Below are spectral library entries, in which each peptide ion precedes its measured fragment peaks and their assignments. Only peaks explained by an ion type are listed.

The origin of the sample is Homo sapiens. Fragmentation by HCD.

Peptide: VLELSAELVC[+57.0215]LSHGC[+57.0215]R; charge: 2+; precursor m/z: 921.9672
175.1195 14 y1
185.1650 32 a2
213.1599 65 b2
243.1340 15 int. LE
342.2029 61 b3
392.1712 25 y3
529.2294 26 y4
616.2606 44 y5
694.8290 13 y12²⁺
729.3459 27 y6
742.4062 21 b7
751.3647 22 y13²⁺
815.8877 26 y14²⁺
855.4745 12 b8
889.3758 100 y7
988.4468 74 y8
1101.5305 66 y9
1230.5756 61 y10
1301.6100 57 y11
1388.6384 86 y12
Chance of being right: 99%